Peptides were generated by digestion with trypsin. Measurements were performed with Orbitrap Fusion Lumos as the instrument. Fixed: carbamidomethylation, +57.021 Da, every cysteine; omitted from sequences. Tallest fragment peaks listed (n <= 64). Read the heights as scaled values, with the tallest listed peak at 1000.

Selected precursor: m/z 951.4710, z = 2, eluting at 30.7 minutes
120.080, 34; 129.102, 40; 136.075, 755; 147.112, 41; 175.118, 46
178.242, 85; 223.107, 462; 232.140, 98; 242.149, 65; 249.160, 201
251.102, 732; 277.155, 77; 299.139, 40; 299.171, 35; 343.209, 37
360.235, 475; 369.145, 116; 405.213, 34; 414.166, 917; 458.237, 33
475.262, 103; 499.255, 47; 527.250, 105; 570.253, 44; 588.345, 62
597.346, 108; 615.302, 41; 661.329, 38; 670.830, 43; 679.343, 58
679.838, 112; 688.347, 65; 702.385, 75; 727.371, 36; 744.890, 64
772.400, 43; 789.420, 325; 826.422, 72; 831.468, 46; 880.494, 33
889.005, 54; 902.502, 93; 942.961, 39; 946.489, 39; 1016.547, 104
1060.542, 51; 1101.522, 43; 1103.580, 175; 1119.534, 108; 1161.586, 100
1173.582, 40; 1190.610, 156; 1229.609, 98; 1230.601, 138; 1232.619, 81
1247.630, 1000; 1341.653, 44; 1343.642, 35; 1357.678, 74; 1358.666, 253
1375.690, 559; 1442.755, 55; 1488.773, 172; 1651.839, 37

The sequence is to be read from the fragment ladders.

Precursor m/z 951.4710, charge 2+, neutral mass 1900.927 Da.

y ions: C-terminus first, starting mass water plus a proton (19.018):
y1 147.112: +128.094 = K
y3 360.235: +213.123 = possibly G + R, or N + V (order not shown)
y4 475.262: +115.027 = D
y5 588.345: +113.083 = L/I
y6 702.385: +114.040 = N
y7 789.420: +87.035 = S
y8 902.502: +113.082 = L/I
y9 1016.547: +114.045 = N
y10 1103.580: +87.033 = S
y11 1190.610: +87.030 = S
y12 1247.630: +57.020 = G
y13 1375.690: +128.060 = Q
y14 1488.773: +113.083 = L/I
y15 1651.839: +163.066 = Y
MH+ exceeds the last y ion by 250.10, corresponding to possibly S + Y (order not shown)

With a proton (1.007) as the starting point, the b ladder from the N-terminus reads:
b2 251.102: +250.095 = possibly S + Y (order not shown)
b3 414.166: +163.064 = Y
b4 527.250: +113.084 = L/I

Partial sequence: [250.095]YLQGSSNLSNLD[213.123]K. Mass does not tell L from I, so L stands for either.

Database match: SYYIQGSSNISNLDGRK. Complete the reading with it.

SY weighs 250.095, for the gap of 250.095.
GR weighs 213.123, for the gap of 213.123.
The whole peptide comes to 1900.928 Da, against 1900.927 measured.

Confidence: 0.99
Peak assignments: y1-H2O 129.102, imm Y 136.075, y1 147.112, a2 223.107, IQ internal 242.149, YI-CO internal 249.160, b2 251.102, YI internal 277.155, IQG internal 299.171, y3-NH3 343.209, y3 360.235, YIQ internal 405.213, b3 414.166, y4-NH3 458.237, y4 475.262, a4 499.255, b4 527.250, y5 588.345, y13-H2O²⁺ 679.343, y13-NH3²⁺ 679.838, y13²⁺ 688.347, y6 702.385, y14²⁺ 744.890, y7-NH3 772.400, y7 789.420, y15²⁺ 826.422, y8 902.502, parent-NH3²⁺ 942.961, y9 1016.547, y10 1103.580, y11-NH3 1173.582, y11 1190.610, y12-NH3 1230.601, y12 1247.630, y13-H2O 1357.678, y13-NH3 1358.666, y13 1375.690, y14 1488.773, y15 1651.839